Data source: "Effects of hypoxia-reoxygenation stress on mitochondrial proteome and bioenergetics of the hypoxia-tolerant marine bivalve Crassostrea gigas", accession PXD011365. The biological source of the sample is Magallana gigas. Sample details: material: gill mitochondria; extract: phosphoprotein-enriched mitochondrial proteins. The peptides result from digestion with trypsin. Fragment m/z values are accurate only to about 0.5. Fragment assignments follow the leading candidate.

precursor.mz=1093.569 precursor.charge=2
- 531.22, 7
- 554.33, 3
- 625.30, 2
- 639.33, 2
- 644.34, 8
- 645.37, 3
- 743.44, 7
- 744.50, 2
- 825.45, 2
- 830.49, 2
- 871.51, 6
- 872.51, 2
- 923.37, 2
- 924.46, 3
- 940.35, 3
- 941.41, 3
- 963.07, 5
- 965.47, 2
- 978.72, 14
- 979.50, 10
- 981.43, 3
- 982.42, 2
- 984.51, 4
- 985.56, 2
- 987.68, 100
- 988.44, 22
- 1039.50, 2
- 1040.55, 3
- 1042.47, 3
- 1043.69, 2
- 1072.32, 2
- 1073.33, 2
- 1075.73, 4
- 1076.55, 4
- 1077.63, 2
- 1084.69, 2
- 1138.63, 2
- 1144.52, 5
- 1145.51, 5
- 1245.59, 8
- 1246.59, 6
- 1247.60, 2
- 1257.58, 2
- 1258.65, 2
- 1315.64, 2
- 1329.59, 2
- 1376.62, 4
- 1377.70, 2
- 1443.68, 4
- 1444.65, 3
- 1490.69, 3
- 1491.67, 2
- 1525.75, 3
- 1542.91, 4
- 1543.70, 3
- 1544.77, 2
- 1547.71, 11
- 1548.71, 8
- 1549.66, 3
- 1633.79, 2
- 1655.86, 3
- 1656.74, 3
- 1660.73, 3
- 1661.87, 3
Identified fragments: 987.68 (y17++) | 978.72 (y17-H2O++) | 1547.71 (y13+) | 644.34 (y5+) | 1245.59 (y10+) | 1548.71 (y13+ M+1) | 743.44 (y6+) | 531.22 (y4+) | 871.51 (y7+) | 1246.59 (y10+ M+1) | 1144.52 (y9+) | 1145.51 (y9+ M+1) | 984.51 (y8+) | 1443.68 (b13+) | 1376.62 (y11+) | 924.46 (b9-NH3+) | 1656.74 (b15+ M+1) | 1655.86 (b15+) | 941.41 (b9+) | 1444.65 (b13+ M+1) | 1490.69 (y12+) | 1660.73 (y14+) | 1042.47 (b10+) | 645.37 (y5+ M+1) | 1661.87 (y14+ M+1) | 1525.75 (b14-NH3+) | 744.50 (y6+ M+1) | 1377.70 (y11+ M+1) | 1084.69 (prec-H2O++) | 923.37 (b9-H2O+) | 985.56 (y8+ M+1) | 639.33 (b6+) | 1315.64 (b12+) | 1491.67 (y12+ M+1) | 872.51 (y7+ M+1)
Likeliest peptide: VLPTDIGNMTC(+57.02)LQVLNLER, firm
PTMs: carbamidomethylation on C11
Elemental formula: C93H160N26O30S2
Share of listed intensity explained: 72%
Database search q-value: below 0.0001
Measured neutral mass: 2185.123 Da
Residues the ladder does not order: V1-L2, P3-D5, N16-R19